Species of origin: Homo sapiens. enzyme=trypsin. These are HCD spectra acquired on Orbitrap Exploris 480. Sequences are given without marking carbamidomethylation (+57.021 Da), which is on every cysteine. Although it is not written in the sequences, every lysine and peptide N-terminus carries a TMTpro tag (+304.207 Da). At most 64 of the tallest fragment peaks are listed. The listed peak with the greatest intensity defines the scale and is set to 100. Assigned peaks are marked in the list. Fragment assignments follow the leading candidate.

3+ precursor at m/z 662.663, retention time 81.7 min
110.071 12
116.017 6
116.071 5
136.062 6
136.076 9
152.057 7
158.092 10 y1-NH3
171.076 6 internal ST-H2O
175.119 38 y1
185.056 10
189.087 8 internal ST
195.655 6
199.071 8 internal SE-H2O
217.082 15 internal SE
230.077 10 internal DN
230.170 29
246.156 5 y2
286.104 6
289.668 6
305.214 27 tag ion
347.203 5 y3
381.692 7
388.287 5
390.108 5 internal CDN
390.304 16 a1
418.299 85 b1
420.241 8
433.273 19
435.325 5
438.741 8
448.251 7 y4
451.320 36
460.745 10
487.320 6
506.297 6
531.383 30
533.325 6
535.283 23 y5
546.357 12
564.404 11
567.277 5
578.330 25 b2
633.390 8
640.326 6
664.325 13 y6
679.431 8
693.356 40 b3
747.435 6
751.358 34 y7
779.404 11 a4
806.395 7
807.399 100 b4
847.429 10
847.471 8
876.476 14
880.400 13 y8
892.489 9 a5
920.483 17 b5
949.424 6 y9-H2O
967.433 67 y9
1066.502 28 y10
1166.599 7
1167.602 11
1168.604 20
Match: LCDNIVSESESTTAR
Confidence: 99%
Formula: C74[13C]7H137N21[15N]2O32S; Calculated monoisotopic mass: 1984.9696 Da; Backbone bonds with an ion: 14 of 14; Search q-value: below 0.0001; Protein: A-kinase anchor protein 13 (AKAP13, Q12802); Species: Homo sapiens; Measured neutral mass: 1984.967 Da